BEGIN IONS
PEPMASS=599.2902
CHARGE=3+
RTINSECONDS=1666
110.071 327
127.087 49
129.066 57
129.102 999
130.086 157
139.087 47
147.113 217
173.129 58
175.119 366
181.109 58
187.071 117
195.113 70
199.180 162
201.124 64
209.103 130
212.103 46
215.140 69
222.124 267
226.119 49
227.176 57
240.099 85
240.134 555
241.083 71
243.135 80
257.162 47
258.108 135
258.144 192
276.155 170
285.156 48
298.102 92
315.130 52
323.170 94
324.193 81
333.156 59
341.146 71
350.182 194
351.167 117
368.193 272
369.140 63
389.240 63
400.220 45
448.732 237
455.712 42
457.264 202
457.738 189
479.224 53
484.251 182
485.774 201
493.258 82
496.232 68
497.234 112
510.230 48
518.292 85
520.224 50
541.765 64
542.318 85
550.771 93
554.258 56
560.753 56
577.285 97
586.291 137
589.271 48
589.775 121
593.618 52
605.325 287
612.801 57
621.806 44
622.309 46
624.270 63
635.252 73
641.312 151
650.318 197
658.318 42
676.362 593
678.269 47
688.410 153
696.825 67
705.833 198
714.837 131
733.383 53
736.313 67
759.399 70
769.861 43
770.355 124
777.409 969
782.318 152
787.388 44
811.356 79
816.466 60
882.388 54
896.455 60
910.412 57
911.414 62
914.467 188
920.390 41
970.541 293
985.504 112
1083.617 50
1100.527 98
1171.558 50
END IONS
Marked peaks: y1 +R (175.119), y4 +TLE (518.292), y5 +S (605.325), y6 +A (676.362), y7 +T (777.409), y8 +H (914.467), y8++ (457.738), y9 +A (985.504), y9++ (493.258), y10 +D (1100.527), y10++ (550.771), y11 +A (1171.558), y11++ (586.291), y12++ +A (621.806), y13++ +G (650.318), y14++ +E (714.837), b2 +(-17.03)-QK (240.134), b3 +Q (368.193), b4 +E (497.234), b5 +G (554.258), b8 +AAD (811.356), b9 +A (882.388), b10++ +H (510.230), b11++ +T (560.753), y3-NH3 (400.220), y7-H2O (759.399), y8-H2O (896.455), y8-H2O++ (448.732), y9-H2O++ (484.251), y10-H2O++ (541.765), y11-H2O++ (577.285), y12-H2O++ (612.801), y13-H2O++ (641.312), y14-H2O++ (705.833), y15-H2O++ (769.861), y15-NH3++ (770.355), b2-H2O (222.124), b3-H2O (350.182), b3-NH3 (351.167), b4-H2O (479.224), prec-NH3+++ (593.618), int(GA) (129.066), int(AH-CO) (181.109), int(EG) (187.071), int(AH) (209.103), int(TL) (215.140), int(QE-H2O) (240.099), int(LE) (243.135), int(KQ) (257.162), int(QE) (258.108), int(QEG) (315.130), imm. H (110.071), y12++ isotope (622.309)
Top hit: (-17.03)-QKQEGAADAHTASTLER
Estimated confidence: secure, 99%
Close rivals: none
PTMs: cyclisation to pyroglutamate on the N-terminus
Monoisotopic mass: 1794.8497 Da
Mass error: -0.5 ppm
Explained intensity: 61%
Protein match: Signal peptide peptidase-like 2C (SPPL2C, Q8IUH8)
Species: Homo sapiens

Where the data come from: In terms of species, the sample is from Homo sapiens. Recorded for this sample: clinical group: histologically normal; time: adult; material: testis; extract: basic reversed-phase peptide fractionation; method: basic reversed-phase fractionation, LTQ Orbitrap Elite; fraction: 12. The digest was prepared with trypsin. The fragmentation method was HCD.